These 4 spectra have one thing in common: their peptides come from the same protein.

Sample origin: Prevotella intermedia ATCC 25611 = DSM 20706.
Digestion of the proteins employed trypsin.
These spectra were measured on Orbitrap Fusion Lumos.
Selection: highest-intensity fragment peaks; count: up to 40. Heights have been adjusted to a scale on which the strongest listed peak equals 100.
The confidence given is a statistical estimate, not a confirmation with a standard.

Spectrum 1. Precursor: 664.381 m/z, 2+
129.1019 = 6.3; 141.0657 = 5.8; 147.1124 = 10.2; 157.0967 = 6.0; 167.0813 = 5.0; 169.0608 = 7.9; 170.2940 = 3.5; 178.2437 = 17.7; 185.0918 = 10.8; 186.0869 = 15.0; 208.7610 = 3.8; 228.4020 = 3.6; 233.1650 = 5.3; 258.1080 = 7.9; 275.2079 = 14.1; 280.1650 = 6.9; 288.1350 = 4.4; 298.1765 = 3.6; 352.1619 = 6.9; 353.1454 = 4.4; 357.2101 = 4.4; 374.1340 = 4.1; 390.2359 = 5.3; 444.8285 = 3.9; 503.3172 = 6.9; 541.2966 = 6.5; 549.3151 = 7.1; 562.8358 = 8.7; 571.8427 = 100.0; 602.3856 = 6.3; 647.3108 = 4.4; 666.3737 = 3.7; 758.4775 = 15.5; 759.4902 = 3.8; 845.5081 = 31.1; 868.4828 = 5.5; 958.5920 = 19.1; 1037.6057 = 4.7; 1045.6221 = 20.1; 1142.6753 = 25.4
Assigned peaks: y1 +K = 147.1124 | y2 +K = 275.2079 | y3 +D = 390.2359 | y4 +I = 503.3172 | y5 +V = 602.3856 | y7 +GV = 758.4775 | y8 +S = 845.5081 | y9 +L = 958.5920 | y10 +S = 1045.6221 | y11 +P = 1142.6753 | y11 2+ = 571.8427 | b2 +AN = 186.0869 | y1-H2O = 129.1019 | y11-H2O 2+ = 562.8358 | b2-NH3 = 169.0608 | b4-H2O = 352.1619 | b4-NH3 = 353.1454 | int GV = 157.0967 | int PS-H2O = 167.0813 | int PS = 185.0918 | int PSL-H2O = 280.1650 | int PSL = 298.1765 | int IDK = 357.2101 | int PSLSGV = 541.2966
Call: ANPSLSGVVIDKK
Match confidence: very high, 99%

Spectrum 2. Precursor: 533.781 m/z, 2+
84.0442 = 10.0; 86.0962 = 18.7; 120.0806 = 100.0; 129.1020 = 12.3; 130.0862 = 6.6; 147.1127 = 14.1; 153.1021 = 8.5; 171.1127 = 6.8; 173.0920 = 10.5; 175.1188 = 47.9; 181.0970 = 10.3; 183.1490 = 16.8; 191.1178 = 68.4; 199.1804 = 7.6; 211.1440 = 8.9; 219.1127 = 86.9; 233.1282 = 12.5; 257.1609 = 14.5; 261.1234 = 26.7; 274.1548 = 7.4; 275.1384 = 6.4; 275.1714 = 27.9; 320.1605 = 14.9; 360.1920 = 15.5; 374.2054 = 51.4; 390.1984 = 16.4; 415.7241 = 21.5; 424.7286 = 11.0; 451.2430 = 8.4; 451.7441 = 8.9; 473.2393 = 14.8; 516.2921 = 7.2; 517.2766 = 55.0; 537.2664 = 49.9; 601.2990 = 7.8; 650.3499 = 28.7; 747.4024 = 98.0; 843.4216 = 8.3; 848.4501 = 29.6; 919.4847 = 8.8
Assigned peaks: y1 +K = 147.1127 | y3 +GA = 275.1714 | y4 +D = 390.1984 | y5 +F = 537.2664 | y6 +I = 650.3499 | y7 +P = 747.4024 | y7 2+ = 374.2054 | y8 +T = 848.4501 | y8 2+ = 424.7286 | y9 +A = 919.4847 | b2 +FA = 219.1127 | b3 +T = 320.1605 | y1-H2O = 129.1020 | y1-NH3 = 130.0862 | y3-H2O = 257.1609 | y8-H2O 2+ = 415.7241 | y9-H2O 2+ = 451.2430 | a2 = 191.1178 | int AT = 173.0920 | int PI-CO = 183.1490 | int PI = 211.1440 | int PIFD = 473.2393 | int PIFDGA = 601.2990 | imm L/I = 86.0962 | imm F = 120.0806 | y9-H2O 2+ 13C = 451.7441
Call: FATPIFDGAK
Match confidence: very high, 99%

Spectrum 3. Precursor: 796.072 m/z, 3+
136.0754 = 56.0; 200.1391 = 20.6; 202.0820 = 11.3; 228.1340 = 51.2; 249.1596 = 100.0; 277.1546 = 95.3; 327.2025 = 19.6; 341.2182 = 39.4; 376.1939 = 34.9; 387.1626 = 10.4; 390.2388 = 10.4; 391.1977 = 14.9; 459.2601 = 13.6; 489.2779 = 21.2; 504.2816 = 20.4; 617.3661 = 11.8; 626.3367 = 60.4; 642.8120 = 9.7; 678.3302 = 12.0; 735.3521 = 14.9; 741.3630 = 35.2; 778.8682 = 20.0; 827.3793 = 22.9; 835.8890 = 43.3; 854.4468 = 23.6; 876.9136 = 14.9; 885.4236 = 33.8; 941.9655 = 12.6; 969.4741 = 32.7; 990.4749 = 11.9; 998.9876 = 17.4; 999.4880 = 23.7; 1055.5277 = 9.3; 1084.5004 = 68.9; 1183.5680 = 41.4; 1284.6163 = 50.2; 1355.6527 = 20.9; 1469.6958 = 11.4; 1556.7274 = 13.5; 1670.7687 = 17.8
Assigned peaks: y3 +SNR = 376.1939 | y4 +L = 489.2779 | y5 +H = 626.3367 | y6 +D = 741.3630 | y7 +I = 854.4468 | y8 +D = 969.4741 | y9 +D = 1084.5004 | y10 +V = 1183.5680 | y11 +T = 1284.6163 | y11 2+ = 642.8120 | y12 +A = 1355.6527 | y12 2+ = 678.3302 | y13 +N = 1469.6958 | y13 2+ = 735.3521 | y14 +S = 1556.7274 | y14 2+ = 778.8682 | y15 +N = 1670.7687 | y15 2+ = 835.8890 | y16 2+ +V = 885.4236 | y17 2+ +L = 941.9655 | y18 2+ +N = 998.9876 | y19 2+ +I = 1055.5277 | b2 +YL = 277.1546 | b3 +I = 390.2388 | b4 +N = 504.2816 | b5 +L = 617.3661 | y15-NH3 2+ = 827.3793 | y16-NH3 2+ = 876.9136 | y18-NH3 2+ = 990.4749 | a2 = 249.1596 | int IN-CO = 200.1391 | int NS = 202.0820 | int IN = 228.1340 | int NLV = 327.2025 | int LIN = 341.2182 | int NSNA = 387.1626 | imm Y = 136.0754 | y18 2+ 13C = 999.4880
Call: YLINLVNSNATVDDIDHLSNR
Match confidence: very high, 99%

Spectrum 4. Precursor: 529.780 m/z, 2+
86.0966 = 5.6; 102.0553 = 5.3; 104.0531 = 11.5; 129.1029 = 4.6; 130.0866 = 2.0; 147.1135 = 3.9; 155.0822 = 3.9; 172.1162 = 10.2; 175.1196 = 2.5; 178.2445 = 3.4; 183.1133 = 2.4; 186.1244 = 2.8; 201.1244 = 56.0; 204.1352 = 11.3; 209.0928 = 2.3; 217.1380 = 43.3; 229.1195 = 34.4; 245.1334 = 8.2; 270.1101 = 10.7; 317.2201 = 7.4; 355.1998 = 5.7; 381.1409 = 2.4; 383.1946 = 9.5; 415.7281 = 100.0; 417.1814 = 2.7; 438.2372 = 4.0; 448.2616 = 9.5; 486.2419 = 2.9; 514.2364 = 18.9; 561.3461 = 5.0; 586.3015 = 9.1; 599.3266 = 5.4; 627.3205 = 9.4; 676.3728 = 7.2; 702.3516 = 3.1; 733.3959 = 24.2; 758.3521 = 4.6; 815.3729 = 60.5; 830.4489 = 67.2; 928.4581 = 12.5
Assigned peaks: y1 +K = 147.1135 | y2 +G = 204.1352 | y3 +I = 317.2201 | y4 +M = 448.2616 | y5 +I = 561.3461 | y6 +D = 676.3728 | y7 +G = 733.3959 | y8 +P = 830.4489 | y8 2+ = 415.7281 | b2 +VE = 229.1195 | b4 +PG = 383.1946 | y1-H2O = 129.1029 | y1-NH3 = 130.0866 | y2-H2O = 186.1244 | a2 = 201.1244 | a4 = 355.1998 | int PG = 155.0822 | int PGD = 270.1101 | int GDIM = 417.1814 | int PGDIM = 514.2364 | int PGDIMI = 627.3205 | imm L/I = 86.0966 | imm E = 102.0553 | imm M = 104.0531
Call: VEPGDIMIGK
Match confidence: very high, 99%
Apparently also in the isolation window: MLGGDFTYR (2+, m/z 530.25): y1 = 175.1196 | b2 = 245.1334 | y4 = 586.3015 | y6 = 758.3521 | y7 = 815.3729 | y8 = 928.4581

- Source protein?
  DNA-directed RNA polymerase subunit beta (rpoB, A0A2D3LHQ5).

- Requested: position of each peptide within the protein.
  YLINLVNSNATVDDIDHLSNR (391-411), VEPGDIMIGK (843-852), ANPSLSGVVIDKK (886-898), FATPIFDGAK (1111-1120).

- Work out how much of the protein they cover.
  Covered residues: 54/1269 (4%).